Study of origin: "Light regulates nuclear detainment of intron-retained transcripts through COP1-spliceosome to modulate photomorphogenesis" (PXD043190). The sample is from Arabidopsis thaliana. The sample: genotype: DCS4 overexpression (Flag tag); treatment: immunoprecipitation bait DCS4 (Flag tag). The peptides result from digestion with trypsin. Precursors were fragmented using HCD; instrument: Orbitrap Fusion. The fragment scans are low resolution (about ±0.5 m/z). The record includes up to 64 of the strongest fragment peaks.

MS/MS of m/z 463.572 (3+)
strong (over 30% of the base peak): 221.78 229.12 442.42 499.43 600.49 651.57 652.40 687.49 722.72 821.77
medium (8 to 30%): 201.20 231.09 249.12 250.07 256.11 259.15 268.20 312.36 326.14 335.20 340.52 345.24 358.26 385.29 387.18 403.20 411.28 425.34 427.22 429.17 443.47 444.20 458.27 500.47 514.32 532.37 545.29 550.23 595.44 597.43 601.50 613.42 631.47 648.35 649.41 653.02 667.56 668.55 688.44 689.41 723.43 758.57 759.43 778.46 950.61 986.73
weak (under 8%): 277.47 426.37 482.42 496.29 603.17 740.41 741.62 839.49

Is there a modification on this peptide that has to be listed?
No, nothing to report.

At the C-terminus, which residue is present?
Arginine (R).

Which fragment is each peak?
{"345.24": "y3 +GIR", "442.42": "y4 +P", "221.78": "y4^2", "499.43": "y5 +G", "600.49": "y6 +T", "687.49": "y7 +S", "758.57": "y8 +A", "986.73": "y10 +EV", "651.57": "y13^2 +SVE", "532.37": "b5", "631.47": "b6 +V", "425.34": "y4-NH3", "482.42": "y5-NH3", "385.29": "b4-H2O", "613.42": "b6-H2O", "443.47": "y4+i", "500.47": "y5+i", "601.50": "y6+i", "688.44": "y7+i"}

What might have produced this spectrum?
SSVEEVASTGPGIR - high, 99%

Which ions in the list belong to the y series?
y3, y4, y5, y6, y7, y8, y10 and y13.